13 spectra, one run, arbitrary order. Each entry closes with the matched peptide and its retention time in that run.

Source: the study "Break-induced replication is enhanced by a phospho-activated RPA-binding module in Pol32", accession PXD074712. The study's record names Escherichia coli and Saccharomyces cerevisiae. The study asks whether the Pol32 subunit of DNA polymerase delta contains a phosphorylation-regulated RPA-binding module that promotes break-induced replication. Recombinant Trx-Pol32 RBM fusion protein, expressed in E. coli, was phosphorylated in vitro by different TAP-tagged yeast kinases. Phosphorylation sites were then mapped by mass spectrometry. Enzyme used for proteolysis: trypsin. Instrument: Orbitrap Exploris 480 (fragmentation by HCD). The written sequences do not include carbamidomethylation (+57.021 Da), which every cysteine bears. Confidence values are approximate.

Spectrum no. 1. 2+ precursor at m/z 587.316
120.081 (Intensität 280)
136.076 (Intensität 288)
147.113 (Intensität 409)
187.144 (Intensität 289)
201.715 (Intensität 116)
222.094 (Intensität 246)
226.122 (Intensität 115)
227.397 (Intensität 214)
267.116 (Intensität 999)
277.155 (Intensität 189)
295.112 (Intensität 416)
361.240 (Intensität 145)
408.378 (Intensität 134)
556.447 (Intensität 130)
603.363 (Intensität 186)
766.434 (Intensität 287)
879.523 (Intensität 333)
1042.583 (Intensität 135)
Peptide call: MYLYIETLK
Match confidence: near certain
Peak annotations:
m/z 267.116: a2
m/z 295.112: b2
m/z 147.113: y1
m/z 879.523: y7
m/z 136.076: immonium Y
m/z 766.434: y6
m/z 277.155: YL internal
m/z 603.363: y5
m/z 361.240: y3
m/z 1042.583: y8
Recorded at 43.9 min

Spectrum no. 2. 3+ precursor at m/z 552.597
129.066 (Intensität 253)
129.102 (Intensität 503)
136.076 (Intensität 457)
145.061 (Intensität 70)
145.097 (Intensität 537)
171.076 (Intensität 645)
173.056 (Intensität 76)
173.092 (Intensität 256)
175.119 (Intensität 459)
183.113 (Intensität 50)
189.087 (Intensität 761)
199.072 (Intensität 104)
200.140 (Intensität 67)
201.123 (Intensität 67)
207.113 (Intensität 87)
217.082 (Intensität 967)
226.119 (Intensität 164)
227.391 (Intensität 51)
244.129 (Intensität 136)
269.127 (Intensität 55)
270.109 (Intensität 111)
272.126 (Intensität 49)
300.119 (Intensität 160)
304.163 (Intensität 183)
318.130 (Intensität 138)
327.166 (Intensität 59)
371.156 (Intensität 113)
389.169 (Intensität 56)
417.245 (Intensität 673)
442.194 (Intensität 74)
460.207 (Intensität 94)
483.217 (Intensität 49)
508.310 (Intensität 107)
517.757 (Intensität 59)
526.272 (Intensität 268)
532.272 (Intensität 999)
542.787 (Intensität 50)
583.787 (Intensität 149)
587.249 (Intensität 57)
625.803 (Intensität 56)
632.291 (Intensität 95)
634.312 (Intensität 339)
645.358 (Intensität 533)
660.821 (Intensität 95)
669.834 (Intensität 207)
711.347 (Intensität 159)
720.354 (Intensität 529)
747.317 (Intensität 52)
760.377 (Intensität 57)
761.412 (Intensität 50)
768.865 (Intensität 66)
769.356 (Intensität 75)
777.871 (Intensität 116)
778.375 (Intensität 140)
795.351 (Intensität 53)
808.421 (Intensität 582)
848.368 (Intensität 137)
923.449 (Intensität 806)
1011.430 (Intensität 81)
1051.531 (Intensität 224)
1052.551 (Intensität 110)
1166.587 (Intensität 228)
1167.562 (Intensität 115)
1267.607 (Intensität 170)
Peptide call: TDTATDKDYLDIER
Match confidence: near certain
Peak annotations:
m/z 532.272: y4
m/z 217.082: b2
m/z 923.449: y7
m/z 189.087: a2
m/z 417.245: y3
m/z 808.421: y6
m/z 145.097: TA-28 internal
m/z 645.358: y5
m/z 720.354: y12^2+
m/z 175.119: y1
m/z 136.076: immonium Y
m/z 634.312: y10^2+
m/z 526.272: y8^2+
m/z 173.092: TA internal
m/z 1166.587: y9
m/z 1051.531: y8
m/z 669.834: y11^2+
m/z 304.163: y2
m/z 1267.607: y10
m/z 300.119: b3-18
m/z 711.347: y12-18^2+
m/z 583.787: y9^2+
m/z 778.375: y13^2+ 13C
m/z 318.130: b3
m/z 848.368: b8
m/z 244.129: DK internal
m/z 777.871: y13^2+
m/z 371.156: b4-18
m/z 199.072: b2-18
m/z 660.821: y11-18^2+
m/z 460.207: TDKD internal
m/z 1011.430: b9
m/z 769.356: y13-17^2+
m/z 768.865: y13-18^2+
m/z 517.757: y8-17^2+
m/z 625.803: y10-17^2+
m/z 389.169: b4
Recorded at 28.1 min

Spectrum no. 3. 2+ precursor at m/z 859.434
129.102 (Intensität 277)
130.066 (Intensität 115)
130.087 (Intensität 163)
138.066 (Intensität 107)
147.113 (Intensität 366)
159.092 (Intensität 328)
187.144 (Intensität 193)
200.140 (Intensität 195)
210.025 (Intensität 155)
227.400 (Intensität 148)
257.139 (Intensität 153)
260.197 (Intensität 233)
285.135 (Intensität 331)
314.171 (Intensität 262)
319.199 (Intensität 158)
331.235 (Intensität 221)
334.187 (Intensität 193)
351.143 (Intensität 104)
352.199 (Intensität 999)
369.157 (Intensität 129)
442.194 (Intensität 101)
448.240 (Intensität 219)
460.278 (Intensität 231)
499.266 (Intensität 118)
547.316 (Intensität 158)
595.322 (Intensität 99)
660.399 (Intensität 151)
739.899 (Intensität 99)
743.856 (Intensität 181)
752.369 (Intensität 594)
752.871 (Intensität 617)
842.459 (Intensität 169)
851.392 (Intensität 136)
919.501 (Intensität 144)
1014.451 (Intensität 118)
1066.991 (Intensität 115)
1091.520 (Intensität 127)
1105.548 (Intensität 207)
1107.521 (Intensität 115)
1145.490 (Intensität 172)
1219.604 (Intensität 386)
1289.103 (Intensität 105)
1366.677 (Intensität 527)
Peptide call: TLHFNGEQSMIEALK
Match confidence: near certain
Peak annotations:
m/z 352.199: b3
m/z 752.871: y13^2+ 13C
m/z 752.369: y13^2+
m/z 1366.677: y12
m/z 1219.604: y11
m/z 147.113: y1
m/z 285.135: HF internal
m/z 129.102: y1-18
m/z 314.171: IEA internal
m/z 260.197: y2
m/z 460.278: y4
m/z 331.235: y3
m/z 1105.548: y10
m/z 187.144: a2
m/z 334.187: b3-18
m/z 743.856: y13-17^2+
m/z 1145.490: b10
m/z 130.087: y1-17
m/z 257.139: HF-28 internal
m/z 919.501: y8
m/z 1014.451: b9
m/z 499.266: b4
Recorded at 37.1 min

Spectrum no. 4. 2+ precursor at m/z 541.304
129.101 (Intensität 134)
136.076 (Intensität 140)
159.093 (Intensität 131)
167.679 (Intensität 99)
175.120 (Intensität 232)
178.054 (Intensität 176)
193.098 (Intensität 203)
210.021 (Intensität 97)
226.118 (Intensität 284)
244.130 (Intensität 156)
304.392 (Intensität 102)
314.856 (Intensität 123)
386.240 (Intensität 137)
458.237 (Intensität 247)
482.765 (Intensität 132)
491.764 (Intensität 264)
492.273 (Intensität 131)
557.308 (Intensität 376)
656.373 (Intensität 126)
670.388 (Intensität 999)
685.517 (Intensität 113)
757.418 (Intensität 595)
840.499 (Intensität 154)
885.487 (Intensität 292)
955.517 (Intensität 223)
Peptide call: VPQTVVAPDR
Match confidence: near certain
Peak annotations:
m/z 757.418: y7
m/z 557.308: y5
m/z 885.487: y8
m/z 491.764: y9^2+
m/z 458.237: y4
m/z 175.120: y1
m/z 482.765: y9-18^2+
m/z 656.373: y6
Recorded at 21.8 min

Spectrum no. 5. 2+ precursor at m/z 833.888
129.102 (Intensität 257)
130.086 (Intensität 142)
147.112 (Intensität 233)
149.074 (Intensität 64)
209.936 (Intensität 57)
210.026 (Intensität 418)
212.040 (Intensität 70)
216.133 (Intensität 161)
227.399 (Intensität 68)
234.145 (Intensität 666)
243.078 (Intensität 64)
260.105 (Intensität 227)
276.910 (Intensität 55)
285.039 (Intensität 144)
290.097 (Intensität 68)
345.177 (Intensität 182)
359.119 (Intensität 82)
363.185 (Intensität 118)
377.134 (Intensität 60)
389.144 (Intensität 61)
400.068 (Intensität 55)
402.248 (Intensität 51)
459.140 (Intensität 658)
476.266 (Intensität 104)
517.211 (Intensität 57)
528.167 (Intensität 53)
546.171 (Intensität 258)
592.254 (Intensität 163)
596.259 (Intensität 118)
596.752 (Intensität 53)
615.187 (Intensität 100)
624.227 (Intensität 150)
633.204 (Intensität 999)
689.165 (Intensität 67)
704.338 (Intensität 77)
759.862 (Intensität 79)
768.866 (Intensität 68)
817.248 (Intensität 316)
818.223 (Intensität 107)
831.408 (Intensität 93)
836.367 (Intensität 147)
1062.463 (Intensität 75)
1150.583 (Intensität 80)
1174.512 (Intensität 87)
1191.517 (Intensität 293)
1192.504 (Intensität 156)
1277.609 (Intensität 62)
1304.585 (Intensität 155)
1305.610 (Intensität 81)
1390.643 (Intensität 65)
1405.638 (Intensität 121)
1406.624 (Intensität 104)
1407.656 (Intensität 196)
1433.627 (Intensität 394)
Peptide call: MQEQYRPEEIESK
Match confidence: near certain
Peak annotations:
m/z 234.145: y2
m/z 1433.627: b11
m/z 1191.517: b9
m/z 129.102: y1-18
m/z 147.112: y1
m/z 260.105: b2
m/z 1407.656: y11
m/z 345.177: y3-18
m/z 216.133: y2-18
m/z 1304.585: b10
m/z 836.367: b6
m/z 130.086: y1-17
m/z 1405.638: a11
m/z 596.259: b9^2+
m/z 363.185: y3
m/z 476.266: y4
m/z 831.408: y7
m/z 1150.583: y9
m/z 759.862: y12-17^2+
m/z 704.338: y11^2+
m/z 1062.463: b8
m/z 1390.643: y11-17
m/z 243.078: b2-17
m/z 389.144: b3
m/z 517.211: b4
Recorded at 21.0 min

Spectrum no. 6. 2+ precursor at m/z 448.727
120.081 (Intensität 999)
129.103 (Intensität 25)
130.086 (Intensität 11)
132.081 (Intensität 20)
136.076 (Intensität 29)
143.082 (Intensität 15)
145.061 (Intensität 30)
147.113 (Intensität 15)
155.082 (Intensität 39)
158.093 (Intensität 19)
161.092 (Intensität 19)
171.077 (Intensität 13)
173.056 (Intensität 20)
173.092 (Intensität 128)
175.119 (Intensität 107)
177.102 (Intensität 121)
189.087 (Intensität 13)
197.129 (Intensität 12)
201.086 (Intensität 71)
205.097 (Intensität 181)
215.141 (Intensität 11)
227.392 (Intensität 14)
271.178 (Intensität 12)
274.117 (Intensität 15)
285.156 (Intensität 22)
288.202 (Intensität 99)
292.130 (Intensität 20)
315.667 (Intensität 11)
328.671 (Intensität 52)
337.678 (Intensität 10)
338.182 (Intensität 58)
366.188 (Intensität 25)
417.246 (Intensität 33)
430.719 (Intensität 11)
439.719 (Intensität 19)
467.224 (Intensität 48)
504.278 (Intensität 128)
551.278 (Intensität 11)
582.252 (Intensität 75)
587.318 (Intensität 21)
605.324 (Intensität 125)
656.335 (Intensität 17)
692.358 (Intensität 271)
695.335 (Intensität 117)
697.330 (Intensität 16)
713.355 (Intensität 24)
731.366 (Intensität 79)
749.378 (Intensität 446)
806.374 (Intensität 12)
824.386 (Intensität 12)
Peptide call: FGSTSELR
Match confidence: near certain
Peak annotations:
m/z 120.081: immonium F
m/z 749.378: y7
m/z 692.358: y6
m/z 205.097: b2
m/z 504.278: y4
m/z 605.324: y5
m/z 177.102: a2
m/z 175.119: y1
m/z 288.202: y2
m/z 731.366: y7-18
m/z 417.246: y3
m/z 145.061: GS internal
m/z 366.188: y7-18^2+
m/z 587.318: y5-18
m/z 292.130: b3
m/z 161.092: ST-28 internal
m/z 158.093: y1-17
m/z 439.719: p-18^2+
m/z 274.117: b3-18
m/z 171.077: ST-18 internal
m/z 189.087: ST internal
m/z 271.178: y2-17
m/z 337.678: y6-18^2+
Recorded at 20.4 min

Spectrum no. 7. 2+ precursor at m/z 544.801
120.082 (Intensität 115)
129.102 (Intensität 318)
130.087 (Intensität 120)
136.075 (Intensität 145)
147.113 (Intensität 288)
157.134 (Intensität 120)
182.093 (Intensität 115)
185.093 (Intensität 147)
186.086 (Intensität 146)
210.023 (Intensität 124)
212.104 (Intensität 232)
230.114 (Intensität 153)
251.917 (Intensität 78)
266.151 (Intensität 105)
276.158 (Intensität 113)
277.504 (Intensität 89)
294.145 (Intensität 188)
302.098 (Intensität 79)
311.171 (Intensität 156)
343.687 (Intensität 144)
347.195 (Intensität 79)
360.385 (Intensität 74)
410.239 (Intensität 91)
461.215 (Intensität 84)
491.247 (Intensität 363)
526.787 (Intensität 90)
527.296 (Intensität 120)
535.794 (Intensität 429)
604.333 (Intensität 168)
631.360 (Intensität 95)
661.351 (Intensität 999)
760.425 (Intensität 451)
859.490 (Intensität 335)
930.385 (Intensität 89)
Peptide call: QTVVGIGSAEK
Match confidence: near certain
Peak annotations:
m/z 661.351: y7
m/z 760.425: y8
m/z 535.794: p-18^2+
m/z 491.247: y5
m/z 859.490: y9
m/z 129.102: y1-18
m/z 147.113: y1
m/z 212.104: b2-18
m/z 604.333: y6
m/z 311.171: b3-18
m/z 230.114: b2
m/z 130.087: y1-17
m/z 276.158: y2
m/z 410.239: b4-18
m/z 347.195: y3
Recorded at 22.3 min

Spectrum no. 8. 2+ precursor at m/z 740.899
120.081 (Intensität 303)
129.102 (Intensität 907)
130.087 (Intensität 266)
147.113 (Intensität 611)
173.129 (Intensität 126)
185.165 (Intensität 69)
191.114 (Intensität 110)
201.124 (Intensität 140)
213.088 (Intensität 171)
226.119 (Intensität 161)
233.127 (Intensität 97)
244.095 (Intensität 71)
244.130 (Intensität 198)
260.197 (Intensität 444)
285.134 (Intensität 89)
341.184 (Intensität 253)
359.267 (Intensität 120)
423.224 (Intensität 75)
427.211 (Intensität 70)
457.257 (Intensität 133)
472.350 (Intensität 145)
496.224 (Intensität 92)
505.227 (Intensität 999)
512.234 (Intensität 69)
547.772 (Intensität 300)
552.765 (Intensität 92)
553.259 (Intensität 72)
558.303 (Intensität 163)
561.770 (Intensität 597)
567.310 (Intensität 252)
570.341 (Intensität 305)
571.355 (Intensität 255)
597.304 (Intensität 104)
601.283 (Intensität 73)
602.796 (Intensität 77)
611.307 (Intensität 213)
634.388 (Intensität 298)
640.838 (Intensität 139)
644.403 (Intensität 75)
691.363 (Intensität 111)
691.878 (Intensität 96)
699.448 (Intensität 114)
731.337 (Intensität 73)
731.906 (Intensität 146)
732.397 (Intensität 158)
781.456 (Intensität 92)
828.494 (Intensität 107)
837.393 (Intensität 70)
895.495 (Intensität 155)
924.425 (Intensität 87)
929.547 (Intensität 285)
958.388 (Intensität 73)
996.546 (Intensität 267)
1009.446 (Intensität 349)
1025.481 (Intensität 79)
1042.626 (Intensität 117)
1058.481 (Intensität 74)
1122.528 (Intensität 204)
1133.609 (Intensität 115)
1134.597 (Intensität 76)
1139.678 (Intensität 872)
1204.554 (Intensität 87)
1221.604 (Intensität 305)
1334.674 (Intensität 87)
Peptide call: VTFHTNHGDIVIK
Match confidence: near certain
Peak annotations:
m/z 505.227: b9^2+
m/z 129.102: y1-18
m/z 147.113: y1
m/z 561.770: b10^2+
m/z 260.197: y2
m/z 1009.446: b9
m/z 570.341: y5-17
m/z 1221.604: b11
m/z 120.081: immonium F
m/z 996.546: y9
m/z 130.087: y1-17
m/z 567.310: y10^2+
m/z 611.307: b11^2+
m/z 1122.528: b10
m/z 558.303: y10-18^2+
m/z 732.397: p-17^2+
m/z 895.495: y8
m/z 731.906: p-18^2+
m/z 472.350: y4
m/z 201.124: b2
m/z 640.838: y11^2+
m/z 173.129: a2
m/z 359.267: y3
m/z 1133.609: y10
m/z 691.363: y12^2+
m/z 781.456: y7
m/z 496.224: b9-18^2+
m/z 552.765: b10-18^2+
m/z 285.134: FH internal
m/z 1334.674: b12
m/z 1204.554: b11-17
m/z 602.796: b11-17^2+
m/z 644.403: y6
m/z 553.259: b10-17^2+
m/z 837.393: b7
Recorded at 27.1 min

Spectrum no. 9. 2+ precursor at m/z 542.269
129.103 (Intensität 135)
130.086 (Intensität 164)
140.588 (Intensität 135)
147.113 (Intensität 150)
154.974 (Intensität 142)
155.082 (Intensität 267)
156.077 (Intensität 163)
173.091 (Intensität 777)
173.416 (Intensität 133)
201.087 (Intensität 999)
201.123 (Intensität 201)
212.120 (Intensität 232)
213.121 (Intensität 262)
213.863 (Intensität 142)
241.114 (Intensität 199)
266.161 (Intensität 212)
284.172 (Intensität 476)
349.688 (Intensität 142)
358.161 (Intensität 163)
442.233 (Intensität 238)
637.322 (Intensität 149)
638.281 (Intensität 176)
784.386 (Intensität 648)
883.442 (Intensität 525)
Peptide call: AEVEELEHK
Match confidence: near certain
Peak annotations:
m/z 201.087: b2
m/z 173.091: a2
m/z 784.386: y6
m/z 284.172: y2
m/z 442.233: y7^2+
m/z 266.161: y2-18
m/z 130.086: y1-17
m/z 358.161: EVE internal
m/z 147.113: y1
m/z 129.103: y1-18
Recorded at 16.9 min

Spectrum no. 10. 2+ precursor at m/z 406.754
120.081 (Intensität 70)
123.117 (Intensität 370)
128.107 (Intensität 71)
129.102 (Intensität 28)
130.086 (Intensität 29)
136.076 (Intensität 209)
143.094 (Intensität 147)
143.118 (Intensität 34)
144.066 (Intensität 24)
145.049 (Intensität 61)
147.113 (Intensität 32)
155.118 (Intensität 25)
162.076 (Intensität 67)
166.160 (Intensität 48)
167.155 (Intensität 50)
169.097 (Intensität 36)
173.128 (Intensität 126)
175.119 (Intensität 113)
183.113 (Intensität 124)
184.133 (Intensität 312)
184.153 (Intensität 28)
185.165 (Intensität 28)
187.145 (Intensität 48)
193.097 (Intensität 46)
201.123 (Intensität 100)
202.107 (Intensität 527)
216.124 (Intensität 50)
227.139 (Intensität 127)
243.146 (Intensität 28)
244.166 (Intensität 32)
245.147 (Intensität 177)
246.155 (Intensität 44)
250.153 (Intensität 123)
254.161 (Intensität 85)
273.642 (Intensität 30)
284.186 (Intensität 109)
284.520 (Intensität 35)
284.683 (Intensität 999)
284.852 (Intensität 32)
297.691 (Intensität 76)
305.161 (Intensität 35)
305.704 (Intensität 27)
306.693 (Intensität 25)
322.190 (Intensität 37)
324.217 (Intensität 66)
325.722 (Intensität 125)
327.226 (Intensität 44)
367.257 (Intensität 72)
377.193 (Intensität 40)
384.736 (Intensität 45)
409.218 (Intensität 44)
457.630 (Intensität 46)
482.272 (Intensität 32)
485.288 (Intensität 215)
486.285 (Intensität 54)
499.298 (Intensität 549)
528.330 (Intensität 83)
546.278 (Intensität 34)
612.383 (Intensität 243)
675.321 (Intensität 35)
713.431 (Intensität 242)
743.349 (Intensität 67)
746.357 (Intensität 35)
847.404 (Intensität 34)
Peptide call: VTLPNIR
Match confidence: very likely
Peak annotations:
m/z 499.298: y4
m/z 612.383: y5
m/z 713.431: y6
m/z 173.128: a2
m/z 183.113: b2-18
m/z 250.153: y4^2+
m/z 175.119: y1
m/z 201.123: b2
m/z 482.272: y4-17
m/z 306.693: y5^2+
Recorded at 29.0 min

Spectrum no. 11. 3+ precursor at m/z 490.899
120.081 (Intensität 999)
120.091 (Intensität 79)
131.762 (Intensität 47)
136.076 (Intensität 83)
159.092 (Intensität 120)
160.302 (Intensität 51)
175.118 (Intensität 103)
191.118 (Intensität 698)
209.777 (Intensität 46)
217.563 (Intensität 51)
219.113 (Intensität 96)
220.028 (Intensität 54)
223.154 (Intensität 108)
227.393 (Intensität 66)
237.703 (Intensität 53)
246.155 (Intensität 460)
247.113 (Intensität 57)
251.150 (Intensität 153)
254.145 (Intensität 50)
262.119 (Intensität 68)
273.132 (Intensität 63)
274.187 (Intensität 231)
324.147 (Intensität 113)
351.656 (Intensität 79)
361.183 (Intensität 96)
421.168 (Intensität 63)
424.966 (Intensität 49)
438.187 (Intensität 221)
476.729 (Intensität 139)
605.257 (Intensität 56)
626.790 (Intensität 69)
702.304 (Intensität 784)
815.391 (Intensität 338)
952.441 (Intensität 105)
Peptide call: AFNWHLPEDDAR
Match confidence: near certain
Peak annotations:
m/z 120.081: immonium F
m/z 702.304: y6
m/z 191.118: a2
m/z 246.155: y2
m/z 815.391: y7
m/z 438.187: NWH internal
m/z 251.150: HL internal
m/z 476.729: y8^2+
m/z 159.092: immonium W
m/z 324.147: WH internal
m/z 223.154: HL-28 internal
m/z 952.441: y8
m/z 175.118: y1
m/z 361.183: y3
m/z 219.113: b2
m/z 351.656: y6^2+
m/z 626.790: y10^2+
m/z 262.119: FN internal
m/z 605.257: y5
Recorded at 34.5 min

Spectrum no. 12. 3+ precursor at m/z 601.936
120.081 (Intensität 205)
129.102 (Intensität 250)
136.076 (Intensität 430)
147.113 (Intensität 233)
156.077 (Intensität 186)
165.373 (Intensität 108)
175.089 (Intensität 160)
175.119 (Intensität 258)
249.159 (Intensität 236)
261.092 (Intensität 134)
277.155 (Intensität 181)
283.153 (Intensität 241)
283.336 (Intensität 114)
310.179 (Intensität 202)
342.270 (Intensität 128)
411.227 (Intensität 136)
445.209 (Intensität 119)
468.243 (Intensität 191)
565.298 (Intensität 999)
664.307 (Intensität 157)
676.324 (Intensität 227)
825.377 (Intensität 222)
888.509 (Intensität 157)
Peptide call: YLLCNADEMEPGTYK
Match confidence: near certain
Peak annotations:
m/z 565.298: y5
m/z 136.076: immonium Y
m/z 129.102: y1-18
m/z 283.153: y5^2+
m/z 249.159: a2
m/z 147.113: y1
m/z 676.324: y6-18
m/z 825.377: y7
m/z 310.179: y2
m/z 468.243: y4
m/z 277.155: b2
m/z 664.307: b5
m/z 411.227: y3
m/z 261.092: EM internal
Recorded at 36.7 min

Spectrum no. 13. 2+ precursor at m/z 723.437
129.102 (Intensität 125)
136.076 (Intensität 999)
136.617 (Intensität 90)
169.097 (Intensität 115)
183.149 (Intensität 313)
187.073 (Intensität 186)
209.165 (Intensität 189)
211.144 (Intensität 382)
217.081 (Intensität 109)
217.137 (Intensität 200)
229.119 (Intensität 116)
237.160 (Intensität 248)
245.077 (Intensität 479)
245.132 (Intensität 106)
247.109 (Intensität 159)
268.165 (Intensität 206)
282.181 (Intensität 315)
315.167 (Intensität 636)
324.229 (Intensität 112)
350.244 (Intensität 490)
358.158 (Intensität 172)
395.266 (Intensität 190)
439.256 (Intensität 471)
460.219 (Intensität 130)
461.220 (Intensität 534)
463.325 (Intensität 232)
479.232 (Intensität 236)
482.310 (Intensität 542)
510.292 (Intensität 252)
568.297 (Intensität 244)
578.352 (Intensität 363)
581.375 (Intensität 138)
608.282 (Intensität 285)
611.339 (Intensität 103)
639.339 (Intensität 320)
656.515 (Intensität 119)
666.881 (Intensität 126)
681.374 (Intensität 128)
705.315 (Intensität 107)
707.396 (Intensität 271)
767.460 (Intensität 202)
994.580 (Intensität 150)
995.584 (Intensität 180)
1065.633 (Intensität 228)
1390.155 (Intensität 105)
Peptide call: LPGLANLWVPPIR
Match confidence: near certain
Peak annotations:
m/z 482.310: y4
m/z 211.144: b2
m/z 183.149: a2
m/z 1065.633: y9
m/z 268.165: b3
m/z 767.460: y6
m/z 995.584: y8 13C
m/z 994.580: y8
m/z 581.375: y5
m/z 666.881: y12^2+
Recorded at 57.1 min